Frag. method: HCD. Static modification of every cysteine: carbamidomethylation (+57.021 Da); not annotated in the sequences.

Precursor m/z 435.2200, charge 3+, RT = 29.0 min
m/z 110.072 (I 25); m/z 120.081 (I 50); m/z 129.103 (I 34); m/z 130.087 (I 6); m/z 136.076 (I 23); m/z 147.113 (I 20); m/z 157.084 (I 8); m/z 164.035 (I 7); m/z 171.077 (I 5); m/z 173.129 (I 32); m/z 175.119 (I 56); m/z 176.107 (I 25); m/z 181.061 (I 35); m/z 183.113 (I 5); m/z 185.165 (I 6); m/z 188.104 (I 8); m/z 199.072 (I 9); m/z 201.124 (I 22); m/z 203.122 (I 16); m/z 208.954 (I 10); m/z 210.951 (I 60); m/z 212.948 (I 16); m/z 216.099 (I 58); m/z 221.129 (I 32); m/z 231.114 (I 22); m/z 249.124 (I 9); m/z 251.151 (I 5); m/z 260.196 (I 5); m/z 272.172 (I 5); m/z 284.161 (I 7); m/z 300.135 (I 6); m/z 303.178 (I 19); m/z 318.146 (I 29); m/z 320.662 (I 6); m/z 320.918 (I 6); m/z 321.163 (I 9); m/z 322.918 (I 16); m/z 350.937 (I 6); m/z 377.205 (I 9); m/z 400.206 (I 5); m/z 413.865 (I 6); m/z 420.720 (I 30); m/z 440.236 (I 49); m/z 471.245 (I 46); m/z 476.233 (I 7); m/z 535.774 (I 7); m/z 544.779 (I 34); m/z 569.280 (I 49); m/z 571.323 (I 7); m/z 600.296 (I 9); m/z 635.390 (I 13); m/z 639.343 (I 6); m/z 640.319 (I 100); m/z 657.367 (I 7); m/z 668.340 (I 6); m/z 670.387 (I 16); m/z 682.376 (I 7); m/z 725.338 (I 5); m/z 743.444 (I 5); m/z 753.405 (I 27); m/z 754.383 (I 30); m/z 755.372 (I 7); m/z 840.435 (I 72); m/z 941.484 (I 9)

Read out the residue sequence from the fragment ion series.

Precursor record: m/z 435.2200 | charge 3+ | neutral mass 1302.638 Da.

We read the y series from the C-terminus, starting from water plus a proton (19.018):
y1 175.119: +156.101 = R
y2 303.178: +128.059 = Q
y3 440.236: +137.058 = H
y4 569.280: +129.044 = E
y5 640.319: +71.039 = A
y6 753.405: +113.086 = L/I
y7 840.435: +87.030 = S
y8 941.484: +101.049 = T
Subtracting the last y ion from MH+: 362.16 = a gap (residues unknown)

Together the steps give {362.16}TSLAEHQR, with each open stretch written as its mass. Mass does not tell L from I, so L stands for either.

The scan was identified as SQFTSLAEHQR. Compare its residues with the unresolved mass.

362.16 Da is SQF, whose residues add up to 362.159.
Total: 1302.632 Da calculated, 1302.638 Da from the precursor.

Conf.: confident
Marked peaks:
110.072,imm(H)
120.081,imm(F)
173.129,SL-CO internal
175.119,y1
183.113,SL-H2O internal
188.104,a2
199.072,b2-NH3
201.124,SL internal
216.099,b2
221.129,FT-CO internal
231.114,FT-H2O internal
249.124,FT internal
303.178,y2
320.662,y5²⁺
377.205,y6²⁺
420.720,y7²⁺
440.236,y3
471.245,y8²⁺
535.774,y9-H2O²⁺
544.779,y9²⁺
569.280,y4
600.296,y10-NH3²⁺
640.319,y5
753.405,y6
840.435,y7
941.484,y8